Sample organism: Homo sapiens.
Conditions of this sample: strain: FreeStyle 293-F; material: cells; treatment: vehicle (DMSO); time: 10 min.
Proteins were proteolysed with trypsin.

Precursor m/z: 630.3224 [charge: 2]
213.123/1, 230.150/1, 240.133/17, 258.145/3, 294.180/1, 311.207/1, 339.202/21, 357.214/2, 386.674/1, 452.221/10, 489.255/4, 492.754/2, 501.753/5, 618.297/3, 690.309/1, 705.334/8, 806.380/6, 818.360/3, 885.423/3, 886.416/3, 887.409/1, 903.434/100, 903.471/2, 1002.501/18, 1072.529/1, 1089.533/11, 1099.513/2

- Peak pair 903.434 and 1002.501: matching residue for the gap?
  Gap 99.067: valine (V), residue mass 99.068.

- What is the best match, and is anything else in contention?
  (cam)-LSVPTSEWQR, strong, 85%

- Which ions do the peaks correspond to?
  - a(2), 230.15
- b(2)-H2O, 240.13
- b(2), 258.15
- b(3)-H2O, 339.20
- b(3), 357.21
- y(7) 2+, 452.22
- y(3), 489.26
- y(8)-H2O 2+, 492.75
- y(8) 2+, 501.75
- y(4), 618.30
- y(5), 705.33
- y(6), 806.38
- y(7)-H2O, 885.42
- y(7), 903.43
- y(8), 1002.50
- y(9), 1089.53

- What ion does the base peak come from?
  At m/z 903.434: y(7), corresponding to the last 7 residues (PTSEWQR), charge 1+.

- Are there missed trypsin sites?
  None were missed.